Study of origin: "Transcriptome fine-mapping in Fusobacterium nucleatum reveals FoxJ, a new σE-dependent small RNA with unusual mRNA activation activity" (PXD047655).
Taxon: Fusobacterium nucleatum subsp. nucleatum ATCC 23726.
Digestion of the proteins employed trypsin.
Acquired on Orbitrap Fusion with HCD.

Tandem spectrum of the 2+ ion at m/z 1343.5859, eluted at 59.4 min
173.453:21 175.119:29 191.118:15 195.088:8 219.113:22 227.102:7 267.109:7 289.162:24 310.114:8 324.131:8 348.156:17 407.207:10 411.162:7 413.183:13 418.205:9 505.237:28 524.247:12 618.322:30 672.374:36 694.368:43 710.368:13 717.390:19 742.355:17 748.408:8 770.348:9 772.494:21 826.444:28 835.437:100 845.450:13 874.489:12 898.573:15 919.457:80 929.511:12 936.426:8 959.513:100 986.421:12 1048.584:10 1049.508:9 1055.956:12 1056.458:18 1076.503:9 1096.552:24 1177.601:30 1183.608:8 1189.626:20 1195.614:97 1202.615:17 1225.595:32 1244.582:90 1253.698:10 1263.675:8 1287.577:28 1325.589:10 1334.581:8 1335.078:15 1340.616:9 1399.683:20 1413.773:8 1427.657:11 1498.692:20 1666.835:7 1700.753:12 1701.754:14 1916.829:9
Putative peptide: AFEIDGHTDSDASDEHNQVLSENR
Certainty: near certain, 99%
Mods: none
Molecular formula: C109H164N34O46
Calculated monoisotopic mass: 2685.1539 Da
Neutral mass: 2685.157 Da
Peak assignments:
175.119: y1
289.162: y2
418.205: y3
505.237: y4
618.322: y5
717.390: y6
845.450: y7
1096.552: y9
1225.595: y10
1340.616: y11
1427.657: y12
1498.692: y13
1700.753: y15
1916.829: y17
1055.956: y19++
219.113: b2
348.156: b3
770.348: b7
986.421: b9
191.118: a2
742.355: a7
1334.581: precursor-H2O++
1335.078: precursor-NH3++
310.114: int(DGH)
411.162: int(DGHT)
1056.458: y19++ isotope
1701.754: y15 isotope